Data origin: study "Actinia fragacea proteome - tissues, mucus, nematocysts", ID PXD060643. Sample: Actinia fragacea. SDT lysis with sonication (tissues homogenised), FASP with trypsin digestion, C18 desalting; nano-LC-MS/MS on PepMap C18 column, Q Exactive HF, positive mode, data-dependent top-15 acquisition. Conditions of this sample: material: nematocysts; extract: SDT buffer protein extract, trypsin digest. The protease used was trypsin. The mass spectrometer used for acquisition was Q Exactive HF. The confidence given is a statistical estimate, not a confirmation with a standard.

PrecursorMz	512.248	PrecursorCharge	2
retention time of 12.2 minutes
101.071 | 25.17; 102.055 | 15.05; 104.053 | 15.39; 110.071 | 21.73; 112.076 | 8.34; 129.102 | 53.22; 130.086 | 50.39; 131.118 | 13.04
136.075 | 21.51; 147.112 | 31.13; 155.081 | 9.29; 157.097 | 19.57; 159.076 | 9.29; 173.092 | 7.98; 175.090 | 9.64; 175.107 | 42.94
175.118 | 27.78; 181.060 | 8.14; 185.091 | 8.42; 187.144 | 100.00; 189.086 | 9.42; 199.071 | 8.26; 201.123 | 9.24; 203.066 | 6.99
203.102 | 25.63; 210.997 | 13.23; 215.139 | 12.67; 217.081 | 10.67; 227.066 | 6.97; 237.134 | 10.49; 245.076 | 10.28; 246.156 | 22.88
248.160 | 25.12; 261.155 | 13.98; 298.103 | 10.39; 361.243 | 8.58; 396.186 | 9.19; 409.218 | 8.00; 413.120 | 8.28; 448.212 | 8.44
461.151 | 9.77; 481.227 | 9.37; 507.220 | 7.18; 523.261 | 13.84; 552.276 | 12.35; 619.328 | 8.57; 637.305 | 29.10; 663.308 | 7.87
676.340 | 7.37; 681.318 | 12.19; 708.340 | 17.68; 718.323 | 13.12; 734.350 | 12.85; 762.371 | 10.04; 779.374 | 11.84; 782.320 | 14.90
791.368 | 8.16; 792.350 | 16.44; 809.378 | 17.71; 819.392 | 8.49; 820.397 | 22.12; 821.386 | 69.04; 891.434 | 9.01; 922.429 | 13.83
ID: TTSDEELTK, 99%
Elemental formula: C41H70N10O20 | Matched intensity: 35% | Backbone bonds with an ion: 7 of 8 | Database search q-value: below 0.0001 | Source protein: Serine/threonine-protein kinase TBK1-like (LOC116301657, A0A6P8IIH9) | Residues whose order the peaks leave open: none
Fragment assignments:
101.071 | 25.17 (unassigned); 102.055 | 15.05 (imm E); 104.053 | 15.39 (unassigned); 110.071 | 21.73 (unassigned); 112.076 | 8.34 (unassigned); 129.102 | 53.22 (y1-H2O); 130.086 | 50.39 (y1-NH3); 131.118 | 13.04 (unassigned)
136.075 | 21.51 (unassigned); 147.112 | 31.13 (y1); 155.081 | 9.29 (unassigned); 157.097 | 19.57 (unassigned); 159.076 | 9.29 (unassigned); 173.092 | 7.98 (unassigned); 175.090 | 9.64 (unassigned); 175.107 | 42.94 (a2)
175.118 | 27.78 (unassigned); 181.060 | 8.14 (unassigned); 185.091 | 8.42 (b2-H2O); 187.144 | 100.00 (unassigned); 189.086 | 9.42 (unassigned); 199.071 | 8.26 (unassigned); 201.123 | 9.24 (unassigned); 203.066 | 6.99 (unassigned)
203.102 | 25.63 (b2); 210.997 | 13.23 (unassigned); 215.139 | 12.67 (unassigned); 217.081 | 10.67 (unassigned); 227.066 | 6.97 (unassigned); 237.134 | 10.49 (y4-NH3^2+); 245.076 | 10.28 (unassigned); 246.156 | 22.88 (unassigned)
248.160 | 25.12 (y2); 261.155 | 13.98 (unassigned); 298.103 | 10.39 (unassigned); 361.243 | 8.58 (y3); 396.186 | 9.19 (unassigned); 409.218 | 8.00 (unassigned); 413.120 | 8.28 (unassigned); 448.212 | 8.44 (unassigned)
461.151 | 9.77 (internal-SDEE); 481.227 | 9.37 (unassigned); 507.220 | 7.18 (unassigned); 523.261 | 13.84 (unassigned); 552.276 | 12.35 (unassigned); 619.328 | 8.57 (y5); 637.305 | 29.10 (unassigned); 663.308 | 7.87 (unassigned)
676.340 | 7.37 (unassigned); 681.318 | 12.19 (unassigned); 708.340 | 17.68 (unassigned); 718.323 | 13.12 (unassigned); 734.350 | 12.85 (y6); 762.371 | 10.04 (unassigned); 779.374 | 11.84 (unassigned); 782.320 | 14.90 (unassigned)
791.368 | 8.16 (unassigned); 792.350 | 16.44 (unassigned); 809.378 | 17.71 (unassigned); 819.392 | 8.49 (unassigned); 820.397 | 22.12 (unassigned); 821.386 | 69.04 (y7); 891.434 | 9.01 (unassigned); 922.429 | 13.83 (y8)